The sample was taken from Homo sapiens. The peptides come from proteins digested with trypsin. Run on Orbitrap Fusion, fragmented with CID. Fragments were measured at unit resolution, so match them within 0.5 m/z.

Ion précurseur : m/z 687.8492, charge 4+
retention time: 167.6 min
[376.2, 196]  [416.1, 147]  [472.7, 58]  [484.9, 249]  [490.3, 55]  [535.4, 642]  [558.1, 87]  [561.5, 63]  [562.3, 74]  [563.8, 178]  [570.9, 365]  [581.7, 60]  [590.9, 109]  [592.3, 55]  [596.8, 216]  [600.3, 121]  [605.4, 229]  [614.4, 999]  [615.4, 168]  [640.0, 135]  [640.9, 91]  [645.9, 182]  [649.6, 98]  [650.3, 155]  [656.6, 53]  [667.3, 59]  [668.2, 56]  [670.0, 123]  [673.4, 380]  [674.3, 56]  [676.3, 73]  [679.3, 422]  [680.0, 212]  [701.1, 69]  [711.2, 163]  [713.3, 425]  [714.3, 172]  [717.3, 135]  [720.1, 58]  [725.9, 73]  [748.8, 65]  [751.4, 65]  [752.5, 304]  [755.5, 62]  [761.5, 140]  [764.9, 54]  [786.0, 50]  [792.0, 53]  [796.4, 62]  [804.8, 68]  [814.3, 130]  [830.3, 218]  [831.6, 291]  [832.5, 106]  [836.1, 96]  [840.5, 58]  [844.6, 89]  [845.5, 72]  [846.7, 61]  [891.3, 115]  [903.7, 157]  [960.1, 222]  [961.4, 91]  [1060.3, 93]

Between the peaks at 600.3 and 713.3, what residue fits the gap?
The observed gap, 113.0, agrees with the residue mass of leucine or isoleucine (L/I), 113.1.

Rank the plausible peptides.
IEDELITFVC[+57.0215]ETASATC[+57.0215]PVVHK[+229.1629] [99%]

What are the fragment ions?
y1 = 376.2; y6^2 = 484.9; y7^2 = 535.4; y8^2 = 570.9; y9^2 = 614.4; y12^2 = 764.9; y13^3 = 563.8; y14^3 = 596.8; y15^3 = 645.9; y16^3 = 679.3; b5 = 600.3; b6 = 713.3; b7 = 814.3; b8 = 961.4; b12^2 = 725.9; b13^2 = 761.5; b14^2 = 804.8; b15^2 = 840.5; b16^2 = 891.3; b13-H2O^2 = 752.5; y4 or y17-H2O^3 = 711.2; y13-H2O^2 or y20^3 = 836.1; b6 M+1 = 714.3